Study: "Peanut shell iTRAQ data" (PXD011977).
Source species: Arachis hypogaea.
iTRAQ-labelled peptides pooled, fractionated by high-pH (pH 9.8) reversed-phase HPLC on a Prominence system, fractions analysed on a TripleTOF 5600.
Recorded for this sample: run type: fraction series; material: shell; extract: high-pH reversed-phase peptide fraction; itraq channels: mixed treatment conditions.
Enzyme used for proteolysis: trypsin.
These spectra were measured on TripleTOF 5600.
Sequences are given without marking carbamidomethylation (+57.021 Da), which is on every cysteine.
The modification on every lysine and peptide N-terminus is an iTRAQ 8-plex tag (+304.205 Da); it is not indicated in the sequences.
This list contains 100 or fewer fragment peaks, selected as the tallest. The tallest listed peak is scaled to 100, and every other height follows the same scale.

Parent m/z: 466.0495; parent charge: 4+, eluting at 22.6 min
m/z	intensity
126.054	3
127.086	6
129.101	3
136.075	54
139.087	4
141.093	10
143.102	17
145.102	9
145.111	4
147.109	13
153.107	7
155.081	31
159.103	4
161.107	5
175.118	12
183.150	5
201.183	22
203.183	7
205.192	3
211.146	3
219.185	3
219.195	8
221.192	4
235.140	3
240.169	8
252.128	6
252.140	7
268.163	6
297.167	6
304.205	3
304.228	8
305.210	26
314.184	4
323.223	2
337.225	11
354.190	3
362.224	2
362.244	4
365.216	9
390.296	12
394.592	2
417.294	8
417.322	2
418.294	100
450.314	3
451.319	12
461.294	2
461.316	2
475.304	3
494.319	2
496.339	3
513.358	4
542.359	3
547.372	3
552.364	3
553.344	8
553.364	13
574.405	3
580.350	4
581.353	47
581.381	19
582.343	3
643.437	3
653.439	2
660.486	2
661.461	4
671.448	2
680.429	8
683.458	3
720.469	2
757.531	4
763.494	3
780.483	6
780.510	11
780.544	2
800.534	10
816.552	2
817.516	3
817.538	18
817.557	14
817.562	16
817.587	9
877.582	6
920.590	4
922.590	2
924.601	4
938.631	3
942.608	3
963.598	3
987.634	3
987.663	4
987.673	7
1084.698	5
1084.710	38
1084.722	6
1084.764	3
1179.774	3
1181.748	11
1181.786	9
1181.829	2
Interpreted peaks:
175.118,y1+
817.557,y4+
987.663,y6+
1084.710,y7+
362.244,y7+++
1181.786,y8+
394.592,y8+++
418.294,b1+
581.353,b2+
680.429,b3+
800.534,y4-NH3+
390.296,a1+
553.364,a2+
268.163,int PGI
365.216,int PPGI
136.075,imm Y
305.210,intact tag
Top hit: IYVPPGIPLKR
Reliability: high, 98%
Modifications: only the fixed ones
Theoretical neutral mass: 1860.1810 Da
Matched intensity: 44%
Bond coverage: 7 of 10
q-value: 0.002
Precursor neutral mass: 1860.169 Da
Order taken from the database: G6-I7, P8-K10